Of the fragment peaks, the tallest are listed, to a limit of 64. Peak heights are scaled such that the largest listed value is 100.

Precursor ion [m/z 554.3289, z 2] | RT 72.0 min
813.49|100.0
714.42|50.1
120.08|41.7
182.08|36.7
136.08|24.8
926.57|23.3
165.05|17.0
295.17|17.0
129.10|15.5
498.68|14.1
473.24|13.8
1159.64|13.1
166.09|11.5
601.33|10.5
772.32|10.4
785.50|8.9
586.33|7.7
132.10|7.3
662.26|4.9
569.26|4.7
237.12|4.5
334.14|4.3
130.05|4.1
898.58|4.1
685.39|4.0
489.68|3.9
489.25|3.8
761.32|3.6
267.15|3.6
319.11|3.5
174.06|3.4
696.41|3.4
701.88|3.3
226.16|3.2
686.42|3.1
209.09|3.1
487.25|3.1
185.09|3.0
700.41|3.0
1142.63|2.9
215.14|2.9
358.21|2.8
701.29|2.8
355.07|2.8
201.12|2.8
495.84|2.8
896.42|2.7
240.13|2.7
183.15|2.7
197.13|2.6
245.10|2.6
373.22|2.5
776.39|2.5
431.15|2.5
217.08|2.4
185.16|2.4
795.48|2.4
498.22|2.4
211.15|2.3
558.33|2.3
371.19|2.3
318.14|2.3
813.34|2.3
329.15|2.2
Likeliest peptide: KPFLDIVLY
Chance of being right: 99%
Runners-up: n/a
Theoretical neutral mass: 1106.6376 Da
Mass error: +5.1 ppm
Matched intensity: 61%
Cleavages seen: 6 of 8
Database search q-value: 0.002
From protein: ATP-binding cassette sub-family D member 3 (ABCD3, P28288)
Residues: 209-217
Protein's organism: Homo sapiens
Observed mass: 1106.643 Da
Order not shown by the fragments: K1-P2, L4-D5
Annotation:
- 120.08: imm(F)
- 136.08: imm(Y)
- 182.08: y1
- 226.16: b2
- 295.17: y2
- 358.21: PFL internal
- 373.22: b3
- 473.24: PFLD internal
- 586.33: PFLDI internal
- 601.33: b5
- 686.42: a6
- 696.41: b6-18
- 714.42: b6
- 795.48: b7-18
- 813.49: b7
- 898.58: a8
- 926.57: b8

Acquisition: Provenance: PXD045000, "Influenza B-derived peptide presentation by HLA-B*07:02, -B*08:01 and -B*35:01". The biological source of the sample is Homo sapiens. The study identifies influenza B virus peptides presented by HLA-B*07:02, -B*08:01 and -B*35:01, using C1R B-lymphoblastoid cells transfected with each allele, infected with influenza B or left uninfected, and profiling HLA class I immunopeptidomes. This deposit holds the uninfected C1R.B*07:02 and C1R.B*35:01 samples, each split into 9 peptide fraction pools. Conditions of this sample: strain: C1R.B*35:01; material: B-lymphoblastoid cells; genotype: transfected with HLA-B*35:01; treatment: uninfected; extract: HLA class I peptides immunopurified with W6/32 antibody; fraction: pool 7. Take into account that no protease digestion was applied to these peptides. The instrument in this experiment was Q Exactive.